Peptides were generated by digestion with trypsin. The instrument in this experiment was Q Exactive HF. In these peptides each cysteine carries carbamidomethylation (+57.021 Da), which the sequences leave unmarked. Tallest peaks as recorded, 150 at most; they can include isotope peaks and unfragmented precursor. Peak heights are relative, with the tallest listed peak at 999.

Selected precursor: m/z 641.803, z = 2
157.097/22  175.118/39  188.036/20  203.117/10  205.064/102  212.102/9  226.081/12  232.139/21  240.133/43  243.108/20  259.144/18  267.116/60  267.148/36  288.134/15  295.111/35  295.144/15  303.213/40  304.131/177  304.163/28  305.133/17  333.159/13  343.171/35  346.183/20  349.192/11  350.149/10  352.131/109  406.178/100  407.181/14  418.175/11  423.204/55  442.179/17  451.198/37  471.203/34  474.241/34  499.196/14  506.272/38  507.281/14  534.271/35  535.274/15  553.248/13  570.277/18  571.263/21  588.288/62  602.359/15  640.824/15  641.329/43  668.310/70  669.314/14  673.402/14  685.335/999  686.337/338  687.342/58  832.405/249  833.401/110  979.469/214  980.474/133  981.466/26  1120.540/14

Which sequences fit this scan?
VGM[Oxidation]FFPNQNGR
Confidence: 99%

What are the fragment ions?
mz,ion
685.335,y6
686.337,y6 isotope
832.405,y7
979.469,y8
304.131,b3
980.474,y8 isotope
833.401,y7 isotope
352.131,int. GM[Oxidation]F
205.064,int. GM[Oxidation]
668.310,y6-NH3
588.288,y5
267.116,int. M[Oxidation]F-CO
687.342,y6 2nd isotope
423.204,a4
240.133,b3-CH4SO
175.118,y1
451.198,b4
267.148,int. FF-CO
534.271,b5-CH4SO
343.171,y6++
295.111,int. M[Oxidation]F
474.241,y4
157.097,b2
232.139,y2
346.183,y3
243.108,int. NQ
442.179,int. M[Oxidation]FF
305.133,b3 isotope
295.144,int. FF
535.274,b5-CH4SO isotope
499.196,int. GM[Oxidation]FF
669.314,y6-NH3 isotope
212.102,int. PN

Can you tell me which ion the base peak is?
The peak at m/z 685.335 comes from y6, that is, the last 6 residues (PNQNGR), charge 1+.

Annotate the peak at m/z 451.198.
Peak at m/z 451.198, assigned b4: the first 4 residues (VGMF), charge 1+.

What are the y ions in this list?
y1, y2, y3, y4, y5, y6, y7 and y8.

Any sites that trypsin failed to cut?
Missed cleavages: none.